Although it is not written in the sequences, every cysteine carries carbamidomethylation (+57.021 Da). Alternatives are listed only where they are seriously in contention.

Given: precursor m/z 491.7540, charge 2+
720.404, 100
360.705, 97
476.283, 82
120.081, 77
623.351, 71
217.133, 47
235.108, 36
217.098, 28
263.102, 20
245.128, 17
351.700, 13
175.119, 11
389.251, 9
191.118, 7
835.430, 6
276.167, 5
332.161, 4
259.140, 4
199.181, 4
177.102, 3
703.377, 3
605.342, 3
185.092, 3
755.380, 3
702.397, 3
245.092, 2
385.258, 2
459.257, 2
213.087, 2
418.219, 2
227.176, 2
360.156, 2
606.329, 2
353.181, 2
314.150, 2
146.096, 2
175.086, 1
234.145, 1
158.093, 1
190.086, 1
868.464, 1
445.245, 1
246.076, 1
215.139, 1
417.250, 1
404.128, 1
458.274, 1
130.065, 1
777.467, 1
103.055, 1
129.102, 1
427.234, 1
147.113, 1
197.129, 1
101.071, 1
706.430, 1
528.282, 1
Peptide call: FDPFSLTR
P(correct): 99%
Molecular formula: C46H67N11O13; Calculated mass: 981.4920 Da; Error: +1.5 ppm; Protein match: Acetylornithine deacetylase (AXG93_3017s1080, A0A176WGG1); Taxon: Marchantia polymorpha; Precursor neutral mass: 981.493 Da
Fragment ions:
720.404, 100 "y6"
360.705, 97 "y6^2+"
476.283, 82 "y4"
120.081, 77 "imm F"
623.351, 71 "y5"
217.133, 47 "int PF-CO"
235.108, 36 "a2"
217.098, 28 "?"
263.102, 20 "b2"
245.128, 17 "int PF"
351.700, 13 "y6-H2O^2+"
175.119, 11 "y1"
389.251, 9 "y3"
191.118, 7 "?"
835.430, 6 "y7"
276.167, 5 "y2"
332.161, 4 "a3"
259.140, 4 "y2-NH3"
199.181, 4 "?"
177.102, 3 "?"
703.377, 3 "y6-NH3"
605.342, 3 "y5-H2O"
185.092, 3 "int DP-CO"
755.380, 3 "?"
702.397, 3 "y6-H2O"
245.092, 2 "b2-H2O"
385.258, 2 "?"
459.257, 2 "y4-NH3"
213.087, 2 "int DP"
418.219, 2 "y7^2+"
227.176, 2 "?"
360.156, 2 "b3"
606.329, 2 "y5-NH3"
353.181, 2 "?"
314.150, 2 "?"
146.096, 2 "?"
175.086, 1 "?"
234.145, 1 "?"
158.093, 1 "y1-NH3"
190.086, 1 "?"
868.464, 1 "?"
445.245, 1 "int PFSL"
246.076, 1 "?"
215.139, 1 "int LT"
417.250, 1 "?"
404.128, 1 "?"
458.274, 1 "y4-H2O"
130.065, 1 "?"
777.467, 1 "?"
103.055, 1 "?"
129.102, 1 "?"
427.234, 1 "?"
147.113, 1 "?"
197.129, 1 "int LT-H2O"
101.071, 1 "?"
706.430, 1 "?"
528.282, 1 "?"

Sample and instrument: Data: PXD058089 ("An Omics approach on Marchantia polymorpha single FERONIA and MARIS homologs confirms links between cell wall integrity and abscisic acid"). Sample source (organism): Marchantia polymorpha. Sample details: run type: fraction series; material: thallus with rhizoids; pooled conditions: Tak-1, Tak-2, Mpfer-1, Mpmri-1; extract: strong cation exchange fractionation; fraction: SCX fraction 8. The digest was prepared with trypsin. Fragment spectra were generated by HCD and measured on Q Exactive Plus.